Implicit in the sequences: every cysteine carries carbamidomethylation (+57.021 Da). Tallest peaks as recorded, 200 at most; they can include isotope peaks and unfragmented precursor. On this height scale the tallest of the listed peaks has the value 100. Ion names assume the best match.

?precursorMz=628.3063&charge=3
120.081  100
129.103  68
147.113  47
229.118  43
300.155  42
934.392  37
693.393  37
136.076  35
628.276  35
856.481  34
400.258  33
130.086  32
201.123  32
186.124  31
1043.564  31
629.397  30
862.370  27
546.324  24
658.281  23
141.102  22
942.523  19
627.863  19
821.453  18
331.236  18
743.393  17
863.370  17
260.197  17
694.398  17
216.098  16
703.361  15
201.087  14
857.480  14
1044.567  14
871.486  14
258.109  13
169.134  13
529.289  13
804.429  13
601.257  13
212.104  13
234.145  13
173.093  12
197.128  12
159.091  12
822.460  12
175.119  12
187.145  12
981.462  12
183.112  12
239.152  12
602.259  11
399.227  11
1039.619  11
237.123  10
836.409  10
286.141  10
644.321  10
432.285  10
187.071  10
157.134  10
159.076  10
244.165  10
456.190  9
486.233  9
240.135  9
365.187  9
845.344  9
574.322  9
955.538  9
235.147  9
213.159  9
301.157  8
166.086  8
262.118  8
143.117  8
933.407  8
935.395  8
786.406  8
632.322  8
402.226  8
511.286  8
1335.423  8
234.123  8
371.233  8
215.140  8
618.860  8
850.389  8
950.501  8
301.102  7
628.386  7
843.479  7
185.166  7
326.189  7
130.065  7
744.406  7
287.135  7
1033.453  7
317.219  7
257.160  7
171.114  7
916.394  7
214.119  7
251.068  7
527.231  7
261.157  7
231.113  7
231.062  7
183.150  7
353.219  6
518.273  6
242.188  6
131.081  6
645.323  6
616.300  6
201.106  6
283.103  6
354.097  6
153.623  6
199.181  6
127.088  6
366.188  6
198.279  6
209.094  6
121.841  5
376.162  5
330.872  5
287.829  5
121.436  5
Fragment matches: 147.113 is y1 +K; 260.197 is y2 +L; 331.236 is y3 +A; 432.285 is y4 +T; 546.324 is y5 +N; 693.393 is y6 +F; 821.453 is y7 +Q; 950.501 is y8 +E; 257.160 is b2 +KQ; 518.273 is b4 +NF; 632.322 is b5 +N; 862.370 is b7 +DD; 933.407 is b8 +A; 129.103 is y1-H2O; 130.086 is y1-NH3; 242.188 is y2-H2O; 804.429 is y7-NH3; 402.226 is y7-H2O^2+; 239.152 is b2-H2O; 240.135 is b2-NH3; 845.344 is b7-NH3; 287.135 is internal NTA; 376.162 is internal NFN; 120.081 is immonium F; 694.398 is y6 isotope; 822.460 is y7 isotope; 863.370 is b7 isotope
Sequences that fit:
* KQNFNDDAEQFNTALK (90%)
PTMs: none; Elemental formula: C81H123N23O29; Theoretical neutral mass: 1881.8857 Da; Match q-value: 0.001; Observed mass: 1881.897 Da

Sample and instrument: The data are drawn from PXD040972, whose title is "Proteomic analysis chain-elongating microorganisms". Experimental condition: organism: Clostridium kluyveri-dominated enrichment culture; material: cell pellet; medium: mineral medium. The protein sample was treated with trypsin for digestion. Fragment spectra were generated by HCD and measured on Q Exactive.